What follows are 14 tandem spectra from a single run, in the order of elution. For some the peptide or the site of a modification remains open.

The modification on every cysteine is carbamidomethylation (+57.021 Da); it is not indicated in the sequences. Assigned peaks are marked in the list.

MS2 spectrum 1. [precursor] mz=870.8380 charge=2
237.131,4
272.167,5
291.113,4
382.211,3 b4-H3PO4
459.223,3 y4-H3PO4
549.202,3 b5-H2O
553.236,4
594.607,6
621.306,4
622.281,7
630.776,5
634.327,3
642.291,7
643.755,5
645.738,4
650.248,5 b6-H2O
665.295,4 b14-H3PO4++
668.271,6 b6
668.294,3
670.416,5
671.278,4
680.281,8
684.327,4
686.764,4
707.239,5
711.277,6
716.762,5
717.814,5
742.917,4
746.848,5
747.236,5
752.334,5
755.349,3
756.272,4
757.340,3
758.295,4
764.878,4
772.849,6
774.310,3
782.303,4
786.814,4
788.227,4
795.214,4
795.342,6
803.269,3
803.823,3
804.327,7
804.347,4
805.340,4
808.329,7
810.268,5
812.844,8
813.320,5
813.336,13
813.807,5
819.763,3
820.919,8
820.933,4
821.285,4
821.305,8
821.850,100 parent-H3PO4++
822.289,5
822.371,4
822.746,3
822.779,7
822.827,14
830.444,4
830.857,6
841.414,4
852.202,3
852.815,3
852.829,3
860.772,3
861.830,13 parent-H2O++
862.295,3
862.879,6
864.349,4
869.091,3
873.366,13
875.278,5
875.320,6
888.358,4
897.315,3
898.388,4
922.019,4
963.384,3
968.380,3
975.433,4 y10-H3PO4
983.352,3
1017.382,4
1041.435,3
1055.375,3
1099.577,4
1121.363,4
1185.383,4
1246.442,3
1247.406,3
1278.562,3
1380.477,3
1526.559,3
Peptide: KSS[+79.9663]PSTGSLDSGNES[+79.9663]K [very low, 30%] or KS[+79.9663]SPSTGSLDSGNES[+79.9663]K [very low, 15%] or KSS[+79.9663]PSTGS[+79.9663]LDSGNESK [very low, 10%] or KSS[+79.9663]PSTGSLDS[+79.9663]GNESK [very low, 5%]
Same sequence; the site is what is uncertain.

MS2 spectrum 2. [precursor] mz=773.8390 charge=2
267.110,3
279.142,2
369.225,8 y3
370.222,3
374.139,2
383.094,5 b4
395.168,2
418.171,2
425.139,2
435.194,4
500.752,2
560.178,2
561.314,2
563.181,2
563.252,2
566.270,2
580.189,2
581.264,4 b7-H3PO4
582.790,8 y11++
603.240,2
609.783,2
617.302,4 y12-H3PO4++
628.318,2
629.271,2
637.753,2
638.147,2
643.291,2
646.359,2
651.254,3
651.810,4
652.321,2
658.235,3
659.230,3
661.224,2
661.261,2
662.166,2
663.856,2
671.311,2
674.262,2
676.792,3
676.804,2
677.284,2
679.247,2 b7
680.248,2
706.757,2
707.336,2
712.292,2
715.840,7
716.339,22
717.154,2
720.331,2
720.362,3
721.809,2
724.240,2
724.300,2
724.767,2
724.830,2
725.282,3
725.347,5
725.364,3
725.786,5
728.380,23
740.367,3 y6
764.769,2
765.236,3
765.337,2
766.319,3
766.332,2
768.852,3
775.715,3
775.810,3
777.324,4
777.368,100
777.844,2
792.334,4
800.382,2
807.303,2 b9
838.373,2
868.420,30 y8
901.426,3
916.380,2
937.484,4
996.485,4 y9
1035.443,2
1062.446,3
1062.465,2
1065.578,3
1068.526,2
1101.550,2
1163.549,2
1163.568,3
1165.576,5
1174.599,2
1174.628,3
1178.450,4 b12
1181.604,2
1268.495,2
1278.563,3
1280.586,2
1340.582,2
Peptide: AGSS[+79.9663]PAQGAQNEPPR [high, 85%]
Modified residues: phosphorylation on S4
Backbone bonds with an ion: 5 of 14

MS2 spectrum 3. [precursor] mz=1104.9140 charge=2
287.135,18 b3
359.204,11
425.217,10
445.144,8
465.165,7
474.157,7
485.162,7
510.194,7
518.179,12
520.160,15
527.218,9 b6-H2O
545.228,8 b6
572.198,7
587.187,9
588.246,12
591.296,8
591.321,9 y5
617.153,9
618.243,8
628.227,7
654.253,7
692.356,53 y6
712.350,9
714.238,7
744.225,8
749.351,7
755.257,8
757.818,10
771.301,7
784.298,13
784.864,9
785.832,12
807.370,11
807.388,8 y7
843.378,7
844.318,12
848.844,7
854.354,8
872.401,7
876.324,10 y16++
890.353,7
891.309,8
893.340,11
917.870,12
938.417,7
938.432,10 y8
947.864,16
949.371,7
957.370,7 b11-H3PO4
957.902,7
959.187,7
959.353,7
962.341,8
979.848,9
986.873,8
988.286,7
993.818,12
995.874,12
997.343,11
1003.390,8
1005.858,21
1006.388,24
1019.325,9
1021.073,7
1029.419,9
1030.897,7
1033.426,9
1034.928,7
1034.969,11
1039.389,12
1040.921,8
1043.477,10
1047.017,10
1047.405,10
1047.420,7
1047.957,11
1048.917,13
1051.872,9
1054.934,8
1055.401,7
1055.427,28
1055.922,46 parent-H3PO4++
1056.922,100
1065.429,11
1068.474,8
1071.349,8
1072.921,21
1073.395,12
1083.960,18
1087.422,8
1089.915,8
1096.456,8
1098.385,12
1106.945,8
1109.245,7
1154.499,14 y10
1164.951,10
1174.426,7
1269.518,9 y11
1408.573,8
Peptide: AQSNGSGNGS[+79.9663]DSEMDTSSLER [moderate, 70%] or AQSNGS[+79.9663]GNGSDSEMDTSSLER [very low, 15%]
Same sequence; the site is what is uncertain.

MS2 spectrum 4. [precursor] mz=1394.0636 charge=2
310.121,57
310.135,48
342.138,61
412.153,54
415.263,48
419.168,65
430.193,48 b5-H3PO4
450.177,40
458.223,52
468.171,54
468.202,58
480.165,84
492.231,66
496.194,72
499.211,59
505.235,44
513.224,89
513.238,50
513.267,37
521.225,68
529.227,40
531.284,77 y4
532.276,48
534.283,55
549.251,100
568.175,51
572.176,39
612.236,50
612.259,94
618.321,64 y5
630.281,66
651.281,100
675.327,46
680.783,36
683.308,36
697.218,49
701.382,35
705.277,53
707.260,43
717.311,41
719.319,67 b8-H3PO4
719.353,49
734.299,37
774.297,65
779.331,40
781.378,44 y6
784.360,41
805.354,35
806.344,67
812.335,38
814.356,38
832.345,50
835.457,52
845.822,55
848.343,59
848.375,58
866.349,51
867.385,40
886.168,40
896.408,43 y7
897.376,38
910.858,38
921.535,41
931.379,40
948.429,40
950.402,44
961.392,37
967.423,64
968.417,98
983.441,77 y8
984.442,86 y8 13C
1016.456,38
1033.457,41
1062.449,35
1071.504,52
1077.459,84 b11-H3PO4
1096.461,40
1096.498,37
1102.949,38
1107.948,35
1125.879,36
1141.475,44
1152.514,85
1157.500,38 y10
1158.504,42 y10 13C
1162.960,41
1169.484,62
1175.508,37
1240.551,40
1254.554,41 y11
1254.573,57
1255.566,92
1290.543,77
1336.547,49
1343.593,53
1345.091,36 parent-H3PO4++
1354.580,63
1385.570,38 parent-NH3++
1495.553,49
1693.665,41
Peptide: S[+79.9663]SSSVTTSETQPCTPSSSDYSDLQR [very low, 35%] or SSSSVTTSETQPCT[+79.9663]PSSSDYSDLQR [very low, 25%] or SSSSVTTS[+79.9663]ETQPCTPSSSDYSDLQR [very low, 10%] or SSSSVTTSET[+79.9663]QPCTPSSSDYSDLQR [very low, 5%]
Same sequence; the site is what is uncertain.

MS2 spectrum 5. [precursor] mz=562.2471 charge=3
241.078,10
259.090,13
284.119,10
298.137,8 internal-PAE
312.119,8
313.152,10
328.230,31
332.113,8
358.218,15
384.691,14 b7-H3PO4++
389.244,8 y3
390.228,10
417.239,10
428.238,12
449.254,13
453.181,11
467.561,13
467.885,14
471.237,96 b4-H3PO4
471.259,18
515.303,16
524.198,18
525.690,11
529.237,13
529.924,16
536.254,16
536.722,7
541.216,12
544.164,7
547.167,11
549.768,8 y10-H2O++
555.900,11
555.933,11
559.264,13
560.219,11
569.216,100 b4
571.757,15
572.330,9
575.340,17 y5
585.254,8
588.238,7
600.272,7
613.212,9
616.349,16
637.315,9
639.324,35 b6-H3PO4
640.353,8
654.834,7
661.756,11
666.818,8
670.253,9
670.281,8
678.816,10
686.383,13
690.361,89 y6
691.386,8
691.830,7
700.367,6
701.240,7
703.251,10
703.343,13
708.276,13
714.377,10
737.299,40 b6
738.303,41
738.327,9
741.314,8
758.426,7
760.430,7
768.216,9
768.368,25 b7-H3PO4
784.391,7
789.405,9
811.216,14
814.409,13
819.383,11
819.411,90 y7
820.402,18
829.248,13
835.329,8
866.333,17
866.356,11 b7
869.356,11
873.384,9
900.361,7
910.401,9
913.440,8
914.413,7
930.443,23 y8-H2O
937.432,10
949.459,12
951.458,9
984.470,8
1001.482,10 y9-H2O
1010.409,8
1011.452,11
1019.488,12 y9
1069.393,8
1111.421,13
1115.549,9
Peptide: KCS[+79.9663]LPAEEDSVLEK [very high, 99%]
Modified residues: phosphorylation on S3
Backbone bonds with an ion: 7 of 13

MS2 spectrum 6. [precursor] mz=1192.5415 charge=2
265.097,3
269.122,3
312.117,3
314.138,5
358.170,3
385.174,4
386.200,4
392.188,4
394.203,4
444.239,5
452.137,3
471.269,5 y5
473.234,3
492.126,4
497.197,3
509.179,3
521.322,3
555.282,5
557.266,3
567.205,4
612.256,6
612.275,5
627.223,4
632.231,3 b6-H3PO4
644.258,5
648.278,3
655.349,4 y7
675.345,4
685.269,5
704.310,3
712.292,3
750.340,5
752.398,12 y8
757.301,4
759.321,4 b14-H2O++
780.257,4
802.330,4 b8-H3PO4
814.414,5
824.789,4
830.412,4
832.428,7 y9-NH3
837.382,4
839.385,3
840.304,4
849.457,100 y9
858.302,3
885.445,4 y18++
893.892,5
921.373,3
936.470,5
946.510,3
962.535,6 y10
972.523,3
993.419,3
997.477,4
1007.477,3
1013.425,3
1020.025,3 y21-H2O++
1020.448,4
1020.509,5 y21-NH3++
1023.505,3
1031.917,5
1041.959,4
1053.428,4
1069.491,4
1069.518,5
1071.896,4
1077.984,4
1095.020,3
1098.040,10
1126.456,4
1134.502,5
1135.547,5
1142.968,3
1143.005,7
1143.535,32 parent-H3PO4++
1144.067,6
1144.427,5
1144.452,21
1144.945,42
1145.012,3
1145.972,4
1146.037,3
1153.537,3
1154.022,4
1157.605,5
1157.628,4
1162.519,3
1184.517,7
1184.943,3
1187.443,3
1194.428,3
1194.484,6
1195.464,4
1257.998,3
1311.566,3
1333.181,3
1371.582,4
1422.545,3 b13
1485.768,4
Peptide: S[+79.9663]CSVTDAVAEQGHLPPPSAPAGR [moderate, 80%]

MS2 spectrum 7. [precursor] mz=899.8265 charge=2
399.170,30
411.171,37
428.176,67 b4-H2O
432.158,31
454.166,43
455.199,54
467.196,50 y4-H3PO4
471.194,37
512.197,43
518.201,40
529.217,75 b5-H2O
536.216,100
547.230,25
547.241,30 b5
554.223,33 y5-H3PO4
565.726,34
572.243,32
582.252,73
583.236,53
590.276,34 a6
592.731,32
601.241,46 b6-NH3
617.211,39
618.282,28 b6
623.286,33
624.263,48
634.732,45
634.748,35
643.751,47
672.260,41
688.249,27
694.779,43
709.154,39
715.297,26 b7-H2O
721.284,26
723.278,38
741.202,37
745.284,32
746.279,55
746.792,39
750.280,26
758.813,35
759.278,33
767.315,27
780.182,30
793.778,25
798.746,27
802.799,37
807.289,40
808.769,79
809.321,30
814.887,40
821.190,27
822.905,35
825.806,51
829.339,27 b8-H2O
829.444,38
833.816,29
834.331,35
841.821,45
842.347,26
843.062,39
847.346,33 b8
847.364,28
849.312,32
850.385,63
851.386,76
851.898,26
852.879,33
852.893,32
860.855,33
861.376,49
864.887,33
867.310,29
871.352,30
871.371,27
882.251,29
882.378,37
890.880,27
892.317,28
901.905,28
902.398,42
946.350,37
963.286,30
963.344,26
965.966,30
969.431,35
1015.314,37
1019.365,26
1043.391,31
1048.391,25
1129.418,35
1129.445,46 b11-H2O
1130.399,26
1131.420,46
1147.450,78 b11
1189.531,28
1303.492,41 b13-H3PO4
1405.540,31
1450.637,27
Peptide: QTSETADNDNASS[+79.9663]FTM [moderate, 65%] or QTSETADNDNAS[+79.9663]SFTM [very low, 20%]
Same sequence; the site is what is uncertain.

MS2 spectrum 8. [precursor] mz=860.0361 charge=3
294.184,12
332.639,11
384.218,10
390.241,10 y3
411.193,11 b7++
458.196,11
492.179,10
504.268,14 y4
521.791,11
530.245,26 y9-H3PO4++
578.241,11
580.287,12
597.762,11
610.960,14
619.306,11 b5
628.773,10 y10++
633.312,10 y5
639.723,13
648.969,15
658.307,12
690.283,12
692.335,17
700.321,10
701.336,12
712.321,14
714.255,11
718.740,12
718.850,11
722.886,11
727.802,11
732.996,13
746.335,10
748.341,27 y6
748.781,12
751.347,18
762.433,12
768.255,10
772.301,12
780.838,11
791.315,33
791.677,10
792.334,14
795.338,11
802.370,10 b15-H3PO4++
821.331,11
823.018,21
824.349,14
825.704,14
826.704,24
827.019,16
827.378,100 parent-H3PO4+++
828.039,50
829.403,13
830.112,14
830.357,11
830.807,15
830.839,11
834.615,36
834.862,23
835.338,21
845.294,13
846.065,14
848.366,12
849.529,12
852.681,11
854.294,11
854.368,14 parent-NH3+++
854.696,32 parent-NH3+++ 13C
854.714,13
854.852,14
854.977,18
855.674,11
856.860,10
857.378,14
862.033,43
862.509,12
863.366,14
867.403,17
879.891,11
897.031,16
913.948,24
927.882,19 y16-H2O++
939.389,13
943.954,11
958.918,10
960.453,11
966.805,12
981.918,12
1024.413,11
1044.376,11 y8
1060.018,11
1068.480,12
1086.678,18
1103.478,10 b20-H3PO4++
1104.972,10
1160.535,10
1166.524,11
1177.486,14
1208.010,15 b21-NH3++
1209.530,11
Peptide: VKDEFSDLSEGDVLS[+79.9663]EDENDKK [very high, 98%]
Modified residues: phosphorylation on S15
Backbone bonds with an ion: 8 of 21

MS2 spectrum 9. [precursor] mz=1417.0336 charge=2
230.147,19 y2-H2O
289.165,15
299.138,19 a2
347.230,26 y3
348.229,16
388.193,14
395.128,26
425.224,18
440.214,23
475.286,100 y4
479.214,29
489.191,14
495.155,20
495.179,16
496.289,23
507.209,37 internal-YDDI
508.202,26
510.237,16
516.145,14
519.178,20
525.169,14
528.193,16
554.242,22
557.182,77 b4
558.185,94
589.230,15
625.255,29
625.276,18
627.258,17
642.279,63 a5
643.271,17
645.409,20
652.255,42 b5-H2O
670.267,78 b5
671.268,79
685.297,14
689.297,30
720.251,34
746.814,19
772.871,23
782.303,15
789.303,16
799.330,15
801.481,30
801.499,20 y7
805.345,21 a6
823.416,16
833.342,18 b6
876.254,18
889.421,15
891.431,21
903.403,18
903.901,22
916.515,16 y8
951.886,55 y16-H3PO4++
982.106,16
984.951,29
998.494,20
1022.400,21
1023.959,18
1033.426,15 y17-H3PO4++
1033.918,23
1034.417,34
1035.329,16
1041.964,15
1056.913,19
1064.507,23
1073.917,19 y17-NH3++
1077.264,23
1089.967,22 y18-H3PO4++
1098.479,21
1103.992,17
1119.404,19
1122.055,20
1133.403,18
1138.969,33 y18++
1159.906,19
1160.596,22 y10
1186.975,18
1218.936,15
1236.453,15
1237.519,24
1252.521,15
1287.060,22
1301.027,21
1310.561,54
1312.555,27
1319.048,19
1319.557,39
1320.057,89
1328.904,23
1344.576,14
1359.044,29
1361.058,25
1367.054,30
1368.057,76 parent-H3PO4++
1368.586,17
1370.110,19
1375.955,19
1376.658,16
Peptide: YYDDIYFDS[+79.9663]DS[+79.9663]EDEDRAVQVTK [moderate, 80%] or YYDDIY[+79.9663]FDS[+79.9663]DSEDEDRAVQVTK [very low, 10%]
Same sequence; the site is what is uncertain.

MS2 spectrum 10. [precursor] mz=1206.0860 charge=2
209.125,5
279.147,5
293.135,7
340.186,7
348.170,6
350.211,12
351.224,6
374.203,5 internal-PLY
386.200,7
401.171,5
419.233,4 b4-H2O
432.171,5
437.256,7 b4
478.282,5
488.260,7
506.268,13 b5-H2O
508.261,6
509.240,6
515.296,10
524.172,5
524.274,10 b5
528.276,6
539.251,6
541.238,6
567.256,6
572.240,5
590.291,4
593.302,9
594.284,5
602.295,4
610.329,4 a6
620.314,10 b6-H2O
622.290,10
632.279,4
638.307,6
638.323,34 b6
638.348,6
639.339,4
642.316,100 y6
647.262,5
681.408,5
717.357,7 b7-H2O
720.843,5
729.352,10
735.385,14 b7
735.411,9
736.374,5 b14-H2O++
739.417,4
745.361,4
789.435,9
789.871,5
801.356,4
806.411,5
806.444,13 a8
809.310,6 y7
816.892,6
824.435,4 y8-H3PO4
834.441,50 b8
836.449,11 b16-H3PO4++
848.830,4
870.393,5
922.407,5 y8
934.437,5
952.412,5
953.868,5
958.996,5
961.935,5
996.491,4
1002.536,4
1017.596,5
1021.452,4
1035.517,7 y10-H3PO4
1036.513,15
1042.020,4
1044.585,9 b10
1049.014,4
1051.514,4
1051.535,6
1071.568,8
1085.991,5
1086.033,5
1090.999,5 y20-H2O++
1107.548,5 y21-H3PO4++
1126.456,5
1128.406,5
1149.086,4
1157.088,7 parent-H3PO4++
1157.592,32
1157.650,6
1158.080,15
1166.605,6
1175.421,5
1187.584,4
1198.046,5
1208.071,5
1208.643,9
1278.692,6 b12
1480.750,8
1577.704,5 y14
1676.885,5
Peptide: VLHSSNPVPLYAPNLS[+79.9663]PPADSR [high, 95%]
Modified residues: phosphorylation on S16
Backbone bonds with an ion: 10 of 21

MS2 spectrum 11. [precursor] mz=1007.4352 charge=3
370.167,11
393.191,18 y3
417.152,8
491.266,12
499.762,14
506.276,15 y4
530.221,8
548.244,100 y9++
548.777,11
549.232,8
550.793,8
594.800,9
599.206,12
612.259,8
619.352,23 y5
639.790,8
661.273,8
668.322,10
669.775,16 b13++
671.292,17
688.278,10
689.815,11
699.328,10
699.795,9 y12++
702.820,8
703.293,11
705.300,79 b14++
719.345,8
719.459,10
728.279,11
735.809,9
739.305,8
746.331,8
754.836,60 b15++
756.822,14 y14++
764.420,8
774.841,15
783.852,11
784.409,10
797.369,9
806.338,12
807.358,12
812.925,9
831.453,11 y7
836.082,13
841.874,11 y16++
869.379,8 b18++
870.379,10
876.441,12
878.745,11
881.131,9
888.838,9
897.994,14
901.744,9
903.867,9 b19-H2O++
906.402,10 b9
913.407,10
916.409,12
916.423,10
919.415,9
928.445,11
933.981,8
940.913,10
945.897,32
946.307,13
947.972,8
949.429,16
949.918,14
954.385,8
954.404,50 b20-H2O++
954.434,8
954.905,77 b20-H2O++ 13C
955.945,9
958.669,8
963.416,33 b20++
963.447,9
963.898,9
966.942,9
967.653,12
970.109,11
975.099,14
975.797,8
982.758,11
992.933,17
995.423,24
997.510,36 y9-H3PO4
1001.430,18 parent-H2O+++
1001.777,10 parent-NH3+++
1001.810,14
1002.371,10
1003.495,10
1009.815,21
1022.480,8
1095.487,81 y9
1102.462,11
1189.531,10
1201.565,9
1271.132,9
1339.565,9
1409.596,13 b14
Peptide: DMPHPLAGSSSEEAVGGDSTPS[+79.9663]PDLLM[+15.9949]AR [high, 90%]
Modified residues: phosphorylation on S22 and oxidation on M27
Backbone bonds with an ion: 11 of 28

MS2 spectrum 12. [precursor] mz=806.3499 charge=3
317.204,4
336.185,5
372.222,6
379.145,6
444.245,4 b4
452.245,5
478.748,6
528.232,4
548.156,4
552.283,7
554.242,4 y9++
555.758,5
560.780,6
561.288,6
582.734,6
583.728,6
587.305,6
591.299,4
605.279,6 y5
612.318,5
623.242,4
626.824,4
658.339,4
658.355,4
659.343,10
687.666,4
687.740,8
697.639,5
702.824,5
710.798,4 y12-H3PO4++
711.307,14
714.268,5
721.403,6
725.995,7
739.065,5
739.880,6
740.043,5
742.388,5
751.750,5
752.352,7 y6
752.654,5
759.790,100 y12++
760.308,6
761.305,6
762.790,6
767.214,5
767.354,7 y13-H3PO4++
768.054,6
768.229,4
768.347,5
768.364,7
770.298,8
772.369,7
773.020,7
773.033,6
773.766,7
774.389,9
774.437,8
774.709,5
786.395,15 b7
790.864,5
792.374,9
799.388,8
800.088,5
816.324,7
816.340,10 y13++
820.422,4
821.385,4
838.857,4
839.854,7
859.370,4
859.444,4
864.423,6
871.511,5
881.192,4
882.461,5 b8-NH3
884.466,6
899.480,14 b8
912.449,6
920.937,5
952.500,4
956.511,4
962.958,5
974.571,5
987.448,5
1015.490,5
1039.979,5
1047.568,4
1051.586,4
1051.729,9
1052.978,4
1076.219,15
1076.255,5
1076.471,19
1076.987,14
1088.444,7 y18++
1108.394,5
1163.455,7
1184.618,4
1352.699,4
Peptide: LQTTDNLLPM[+15.9949]S[+79.9663]PEEFDEVSR [high, 90%]
Modified residues: oxidation on M10 and phosphorylation on S11
Backbone bonds with an ion: 7 of 19

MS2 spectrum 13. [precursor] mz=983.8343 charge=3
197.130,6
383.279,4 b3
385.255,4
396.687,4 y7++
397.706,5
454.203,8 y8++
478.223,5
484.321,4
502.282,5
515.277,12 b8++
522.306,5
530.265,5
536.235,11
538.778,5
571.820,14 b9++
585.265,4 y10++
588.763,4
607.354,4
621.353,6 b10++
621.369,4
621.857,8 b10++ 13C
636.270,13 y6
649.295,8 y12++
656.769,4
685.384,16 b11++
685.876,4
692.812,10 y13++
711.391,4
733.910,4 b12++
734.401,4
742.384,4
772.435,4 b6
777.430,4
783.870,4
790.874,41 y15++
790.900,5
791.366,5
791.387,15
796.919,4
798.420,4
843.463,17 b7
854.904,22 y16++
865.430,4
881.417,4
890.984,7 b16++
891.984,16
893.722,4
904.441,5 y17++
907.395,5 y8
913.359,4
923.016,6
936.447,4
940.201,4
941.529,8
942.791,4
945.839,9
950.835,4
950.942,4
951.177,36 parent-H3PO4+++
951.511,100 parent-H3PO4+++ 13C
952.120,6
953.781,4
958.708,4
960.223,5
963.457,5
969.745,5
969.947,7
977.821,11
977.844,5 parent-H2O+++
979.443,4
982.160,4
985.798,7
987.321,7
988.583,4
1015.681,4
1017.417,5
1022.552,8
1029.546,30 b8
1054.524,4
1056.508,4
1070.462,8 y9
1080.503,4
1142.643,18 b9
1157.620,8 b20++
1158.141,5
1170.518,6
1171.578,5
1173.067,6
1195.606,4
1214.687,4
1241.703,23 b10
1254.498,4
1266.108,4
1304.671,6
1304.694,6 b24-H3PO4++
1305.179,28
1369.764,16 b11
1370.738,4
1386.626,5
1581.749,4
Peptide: LIRPEYAWIVQPVSGAVYDRPGAS[+79.9663]PK [moderate, 65%] or LIRPEYAWIVQPVSGAVY[+79.9663]DRPGASPK [very low, 30%]
Same sequence; the site is what is uncertain.

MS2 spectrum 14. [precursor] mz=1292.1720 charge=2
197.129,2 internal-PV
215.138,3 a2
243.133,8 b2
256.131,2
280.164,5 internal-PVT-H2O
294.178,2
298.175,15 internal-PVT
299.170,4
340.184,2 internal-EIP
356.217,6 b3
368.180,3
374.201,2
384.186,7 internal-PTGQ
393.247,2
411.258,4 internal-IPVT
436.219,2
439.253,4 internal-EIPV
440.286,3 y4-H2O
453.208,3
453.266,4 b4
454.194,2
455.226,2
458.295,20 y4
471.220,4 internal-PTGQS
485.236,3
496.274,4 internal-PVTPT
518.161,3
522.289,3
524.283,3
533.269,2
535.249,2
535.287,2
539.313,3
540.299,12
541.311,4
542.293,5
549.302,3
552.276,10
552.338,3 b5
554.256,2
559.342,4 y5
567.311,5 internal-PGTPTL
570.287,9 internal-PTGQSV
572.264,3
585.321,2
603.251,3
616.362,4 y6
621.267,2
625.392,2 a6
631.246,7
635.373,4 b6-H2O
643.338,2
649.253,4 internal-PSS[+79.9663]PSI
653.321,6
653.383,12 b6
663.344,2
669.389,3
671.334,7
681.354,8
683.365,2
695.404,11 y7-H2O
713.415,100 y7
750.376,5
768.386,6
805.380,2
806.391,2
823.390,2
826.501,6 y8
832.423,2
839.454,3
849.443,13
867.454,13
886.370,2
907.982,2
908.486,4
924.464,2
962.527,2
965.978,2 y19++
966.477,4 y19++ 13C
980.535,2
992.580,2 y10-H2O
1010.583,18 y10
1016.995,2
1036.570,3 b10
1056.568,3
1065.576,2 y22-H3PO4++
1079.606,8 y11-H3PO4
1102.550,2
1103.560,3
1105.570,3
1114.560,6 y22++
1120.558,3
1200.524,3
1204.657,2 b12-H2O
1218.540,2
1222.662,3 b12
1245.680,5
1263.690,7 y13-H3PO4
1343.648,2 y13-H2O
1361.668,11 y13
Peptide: IEIPVTPTGQSVPSS[+79.9663]PSIPGTPTLK [high, 95%]
Modified residues: phosphorylation on S15
Backbone bonds with an ion: 13 of 24

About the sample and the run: Species of origin: Homo sapiens. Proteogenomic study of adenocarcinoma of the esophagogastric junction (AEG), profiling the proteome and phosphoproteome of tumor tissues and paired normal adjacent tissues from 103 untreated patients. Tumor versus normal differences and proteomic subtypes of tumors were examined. enzyme=trypsin. Data were collected on autoflex.